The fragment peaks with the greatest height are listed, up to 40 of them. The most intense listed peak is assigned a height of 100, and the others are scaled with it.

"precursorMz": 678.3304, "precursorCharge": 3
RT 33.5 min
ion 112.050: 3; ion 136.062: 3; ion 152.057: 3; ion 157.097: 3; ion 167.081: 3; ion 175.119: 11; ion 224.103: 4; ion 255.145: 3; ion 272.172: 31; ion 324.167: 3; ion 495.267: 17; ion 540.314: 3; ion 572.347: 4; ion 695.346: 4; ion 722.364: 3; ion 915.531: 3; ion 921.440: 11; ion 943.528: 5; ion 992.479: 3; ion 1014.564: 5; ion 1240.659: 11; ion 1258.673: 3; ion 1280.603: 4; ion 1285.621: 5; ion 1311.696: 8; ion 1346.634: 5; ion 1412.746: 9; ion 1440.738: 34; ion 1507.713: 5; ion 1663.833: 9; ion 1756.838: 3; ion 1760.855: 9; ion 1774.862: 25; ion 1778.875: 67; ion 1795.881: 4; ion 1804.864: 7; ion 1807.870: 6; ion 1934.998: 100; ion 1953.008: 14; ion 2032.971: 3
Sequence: [TMTpro]-QRPQEAPEAEPGS[Phospho]PR, 0.99
PTMs: a TMTpro tag on the N-terminus and phosphorylation on S13; Elemental formula: C76[13C]7H135N24[15N]2O31P; Error: -0.3 ppm; Matched intensity: 39%; Backbone bonds with an ion: 7 of 14; Protein match: ubiquitinyl hydrolase 1 (Usp35, F1M8S4); Protein positions: 915-929; Precursor neutral mass: 2031.969 Da; Stretches of unproven order: Q1-E5, P7-E8, P11-S13
Fragment annotation:
ion 112.050: 3 "?"; ion 136.062: 3 "?"; ion 152.057: 3 "?"; ion 157.097: 3 "?"; ion 167.081: 3 "?"; ion 175.119: 11 "y1"; ion 224.103: 4 "?"; ion 255.145: 3 "y2-NH3"; ion 272.172: 31 "y2"; ion 324.167: 3 "?"; ion 495.267: 17 "y5-H3PO4"; ion 540.314: 3 "?"; ion 572.347: 4 "b2-NH3"; ion 695.346: 4 "y7-H3PO4"; ion 722.364: 3 "?"; ion 915.531: 3 "a5"; ion 921.440: 11 "y9-H3PO4"; ion 943.528: 5 "b5"; ion 992.479: 3 "y10-H3PO4"; ion 1014.564: 5 "b6"; ion 1240.659: 11 "b8"; ion 1258.673: 3 "?"; ion 1280.603: 4 "?"; ion 1285.621: 5 "?"; ion 1311.696: 8 "b9"; ion 1346.634: 5 "y13-H3PO4"; ion 1412.746: 9 "a10"; ion 1440.738: 34 "b10"; ion 1507.713: 5 "?"; ion 1663.833: 9 "b13-H3PO4"; ion 1756.838: 3 "?"; ion 1760.855: 9 "?"; ion 1774.862: 25 "?"; ion 1778.875: 67 "?"; ion 1795.881: 4 "?"; ion 1804.864: 7 "?"; ion 1807.870: 6 "?"; ion 1934.998: 100 "?"; ion 1953.008: 14 "?"; ion 2032.971: 3 "precursor"

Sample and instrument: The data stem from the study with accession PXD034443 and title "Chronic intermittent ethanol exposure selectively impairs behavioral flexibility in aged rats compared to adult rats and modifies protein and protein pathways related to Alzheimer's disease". Sample: Rattus norvegicus. The sample: material: hippocampus; time: aged (70 weeks old at start); extract: phosphopeptide enrichment; tmt mix: ethanol gavage and water gavage rats; fraction: 11. Enzyme: trypsin. Spectrometer: Q Exactive HF.